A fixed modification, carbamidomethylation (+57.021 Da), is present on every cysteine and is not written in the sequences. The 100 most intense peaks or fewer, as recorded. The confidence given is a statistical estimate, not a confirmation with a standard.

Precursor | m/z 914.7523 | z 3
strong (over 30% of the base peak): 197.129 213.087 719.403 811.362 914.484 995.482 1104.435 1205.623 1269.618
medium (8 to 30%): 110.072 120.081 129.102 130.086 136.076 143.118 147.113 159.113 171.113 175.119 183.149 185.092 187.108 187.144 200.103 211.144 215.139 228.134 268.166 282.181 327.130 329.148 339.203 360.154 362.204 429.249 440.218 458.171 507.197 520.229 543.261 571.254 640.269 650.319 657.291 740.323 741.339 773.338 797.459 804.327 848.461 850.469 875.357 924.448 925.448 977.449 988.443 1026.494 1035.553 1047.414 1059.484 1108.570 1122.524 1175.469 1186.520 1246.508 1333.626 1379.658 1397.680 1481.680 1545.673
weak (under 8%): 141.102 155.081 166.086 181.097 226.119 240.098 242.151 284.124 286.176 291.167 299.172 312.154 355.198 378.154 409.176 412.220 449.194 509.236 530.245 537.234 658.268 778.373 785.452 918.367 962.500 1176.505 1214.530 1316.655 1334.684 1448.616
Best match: MPDNLSMEEGAAVQPLAIAM[+15.9949]HACNR (prob. 0.99)
Modified residues: oxidation on M20
Monoisotopic mass: 2741.2394 Da
Cleavages seen: 17 of 24
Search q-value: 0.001
Order not shown by the fragments: M1-N4, S6-E8, P15-L16, C23-N24
Marked peaks: 175.119 -> y1, 449.194 -> y3, 520.229 -> y4, 657.291 -> y5, 329.148 -> y5++, 804.327 -> y6, 875.357 -> y7, 988.443 -> y8, 1059.484 -> y9, 530.245 -> y9++, 1269.618 -> y11, 1397.680 -> y12, 458.171 -> b4, 571.254 -> b5, 918.367 -> b8, 1047.414 -> b9, 1104.435 -> b10, 1175.469 -> b11, 1246.508 -> b12, 740.323 -> y6-CH4SO, 811.362 -> y7-CH4SO, 924.448 -> y8-CH4SO, 995.482 -> y9-CH4SO, 1108.570 -> y10-CH4SO, 1205.623 -> y11-CH4SO, 543.261 -> a5, 200.103 -> int. GAA, 242.151 -> int. AAV, 282.181 -> int. PLA, 299.172 -> int. AVQ, 327.130 -> int. PDN, 339.203 -> int. QPL, 110.072 -> imm H

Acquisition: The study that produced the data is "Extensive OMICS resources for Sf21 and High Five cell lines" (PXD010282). Species listed for the study: Spodoptera frugiperda and Trichoplusia ni. Sample conditions: strain: Sf21; material: cells; extract: tryptic peptides, high pH reversed-phase prefractionated; method: MaxQuant Andromeda peak list, HCD FTMS. For digestion, trypsin was used. Processing: isotope clusters collapsed and converted to charge 1; other peaks left as measured.